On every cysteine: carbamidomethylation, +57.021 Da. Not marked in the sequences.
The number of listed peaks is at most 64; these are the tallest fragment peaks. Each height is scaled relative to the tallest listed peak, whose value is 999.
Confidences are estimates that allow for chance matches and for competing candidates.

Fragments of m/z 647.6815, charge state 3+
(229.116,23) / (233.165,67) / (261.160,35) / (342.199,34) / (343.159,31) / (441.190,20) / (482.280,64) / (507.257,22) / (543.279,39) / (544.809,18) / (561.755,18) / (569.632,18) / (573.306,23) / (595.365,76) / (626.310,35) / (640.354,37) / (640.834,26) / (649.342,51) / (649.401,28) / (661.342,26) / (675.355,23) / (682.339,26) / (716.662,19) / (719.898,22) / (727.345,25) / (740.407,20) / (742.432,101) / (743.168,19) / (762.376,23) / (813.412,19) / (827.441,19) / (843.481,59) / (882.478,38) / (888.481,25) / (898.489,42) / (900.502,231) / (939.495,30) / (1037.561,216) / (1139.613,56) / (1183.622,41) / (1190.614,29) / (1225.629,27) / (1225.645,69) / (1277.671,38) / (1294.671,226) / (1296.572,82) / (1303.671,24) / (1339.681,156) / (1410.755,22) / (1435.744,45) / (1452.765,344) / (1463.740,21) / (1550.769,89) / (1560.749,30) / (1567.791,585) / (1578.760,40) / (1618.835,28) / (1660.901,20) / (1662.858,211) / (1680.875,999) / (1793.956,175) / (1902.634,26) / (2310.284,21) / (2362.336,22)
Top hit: FLIDLNSTHGTFLGHIR
Confidence: very high, 99%
Other candidates: none
Calculated monoisotopic mass: 1940.0268 Da; Protein: Nuclear inhibitor of protein phosphatase 1 (Ppp1r8, Q8R3G1); Position in protein: 84-100; Protein's organism: Mus musculus; Neutral mass: 1940.023 Da
Fragment assignments:
y4	482.280
y5	595.365
y6	742.432
y7	843.481
y8	900.502
y9	1037.561
y11	1225.645
y12	1339.681
y13	1452.765
y14	1567.791
y15	1680.875
y16	1793.956
b2	261.160
y12-H2O^2+	661.342
y13-NH3	1435.744
y14-NH3	1550.769
y15-H2O	1662.858
y16-H2O^2+	888.481
a2	233.165
int. ID	229.116
int. LID	342.199
int. DLN	343.159

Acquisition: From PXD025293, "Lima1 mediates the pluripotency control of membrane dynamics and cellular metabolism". Taxonomy: Mus musculus. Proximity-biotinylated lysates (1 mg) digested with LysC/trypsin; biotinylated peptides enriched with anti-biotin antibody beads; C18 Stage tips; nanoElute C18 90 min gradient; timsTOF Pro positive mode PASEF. Conditions of this sample: treatment: proximity-dependent biotinylation of Lima1 interactors; extract: anti-biotin antibody enrichment of biotinylated peptides. Enzyme: trypsin. Note that the instrument was timsTOF Pro. Fragments with a clear isotope pattern were recalculated as singly charged ions.